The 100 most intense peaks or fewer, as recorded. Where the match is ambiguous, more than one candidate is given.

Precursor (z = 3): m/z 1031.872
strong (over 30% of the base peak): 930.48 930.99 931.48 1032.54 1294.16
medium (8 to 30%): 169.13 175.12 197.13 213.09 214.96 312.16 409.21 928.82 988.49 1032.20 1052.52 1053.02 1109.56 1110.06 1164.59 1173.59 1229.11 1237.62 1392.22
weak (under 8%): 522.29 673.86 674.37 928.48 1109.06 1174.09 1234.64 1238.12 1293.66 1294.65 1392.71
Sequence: VPDPVLQQLEDPTSLDVSVNDAFRPVSR
Est. probability: 90%
Other contenders: n/a
PTMs: none
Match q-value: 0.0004
Neutral mass: 3092.594 Da
Fragment assignments: 930.99 -> y17(2+) isotope, 930.48 -> y17(2+), 931.48 -> y17(2+) 2nd isotope, 197.13 -> b2, 1053.02 -> y19(2+) isotope, 169.13 -> a2, 213.09 -> int(PD), 175.12 -> y1, 409.21 -> b4, 312.16 -> b3, 1052.52 -> y19(2+), 1293.66 -> y23(2+), 1234.64 -> b11, 673.86 -> y12(2+), 1109.06 -> y20(2+), 522.29 -> int(PDPVL)

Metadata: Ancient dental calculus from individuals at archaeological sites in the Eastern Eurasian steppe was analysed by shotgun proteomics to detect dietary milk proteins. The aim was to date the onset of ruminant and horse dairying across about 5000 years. Sample conditions: organism: Homo sapiens (ancient); material: dental calculus; extract: demineralized, SP3 protein extraction. Enzyme: trypsin. The mass spectrometer used for acquisition was Q Exactive.